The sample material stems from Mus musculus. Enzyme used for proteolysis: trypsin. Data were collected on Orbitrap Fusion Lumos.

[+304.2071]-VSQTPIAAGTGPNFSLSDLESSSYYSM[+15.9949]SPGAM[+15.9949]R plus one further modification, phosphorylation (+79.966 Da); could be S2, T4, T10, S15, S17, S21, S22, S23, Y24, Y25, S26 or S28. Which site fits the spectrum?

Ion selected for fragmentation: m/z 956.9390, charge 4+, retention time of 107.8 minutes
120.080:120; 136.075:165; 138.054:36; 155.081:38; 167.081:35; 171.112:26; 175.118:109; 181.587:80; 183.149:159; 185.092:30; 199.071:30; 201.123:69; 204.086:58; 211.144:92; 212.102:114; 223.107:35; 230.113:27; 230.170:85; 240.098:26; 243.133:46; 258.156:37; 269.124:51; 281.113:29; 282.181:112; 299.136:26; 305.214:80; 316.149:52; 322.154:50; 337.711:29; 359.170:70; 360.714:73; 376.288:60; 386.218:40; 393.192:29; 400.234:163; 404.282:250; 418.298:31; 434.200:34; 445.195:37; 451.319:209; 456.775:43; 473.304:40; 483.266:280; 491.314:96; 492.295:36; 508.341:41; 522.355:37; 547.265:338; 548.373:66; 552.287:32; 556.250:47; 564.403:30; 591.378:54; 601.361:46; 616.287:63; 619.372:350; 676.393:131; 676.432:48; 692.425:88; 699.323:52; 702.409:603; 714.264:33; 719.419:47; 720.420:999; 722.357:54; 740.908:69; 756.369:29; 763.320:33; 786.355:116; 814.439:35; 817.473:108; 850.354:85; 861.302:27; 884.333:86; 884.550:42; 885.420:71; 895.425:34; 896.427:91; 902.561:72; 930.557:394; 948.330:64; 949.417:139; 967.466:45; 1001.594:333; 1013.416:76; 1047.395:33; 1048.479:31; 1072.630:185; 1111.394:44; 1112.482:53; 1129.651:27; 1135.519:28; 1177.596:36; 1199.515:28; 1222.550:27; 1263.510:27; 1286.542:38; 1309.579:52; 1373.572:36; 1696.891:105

The modification is assigned to S28: [+304.2071]-VSQTPIAAGTGPNFSLSDLESSSYYSM[+15.9949]S[+79.9663]PGAM[+15.9949]R. A modification at S28 accounts for y6 at 714.264 and y7 at 861.302, whereas one at S26 does not. S28 fits y6 at 714.264, y7 at 861.302 and y8 at 948.330; the alternative, Y25, fails to. With the modification on S28 there is a fit to y6 at 714.264, y8 at 948.330 and y9 at 1111.394; with it on Y24 there is not.

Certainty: almost certain, 99%
Annotation:
* 120.080 = imm F
* 136.075 = imm Y
* 155.081 = GP internal
* 175.118 = y1
* 183.149 = PI-28 internal
* 201.123 = SL internal
* 211.144 = PI internal
* 212.102 = PN internal
* 230.113 = QT internal
* 243.133 = LE internal
* 258.156 = y2-64
* 269.124 = GPN internal
* 282.181 = PIA internal
* 305.214 = intact tag
* 316.149 = LSD internal
* 322.154 = y2
* 359.170 = PNF internal
* 376.288 = a1
* 393.192 = y3
* 404.282 = b1
* 445.195 = SDLE internal
* 473.304 = b2-18
* 483.266 = y5-64
* 491.314 = b2
* 547.265 = y5
* 591.378 = a3
* 601.361 = b3-18
* 616.287 = y6-98
* 619.372 = b3
* 692.425 = a4
* 702.409 = b4-18
* 714.264 = y6
* 720.420 = b4
* 763.320 = y7-98
* 817.473 = b5
* 850.354 = y8-98
* 861.302 = y7
* 884.333 = y8-64
* 902.561 = a6
* 930.557 = b6
* 948.330 = y8
* 1001.594 = b7
* 1013.416 = y9-98
* 1047.395 = y9-64
* 1072.630 = b8
* 1111.394 = y9
* 1129.651 = b9
* 1263.510 = y11-98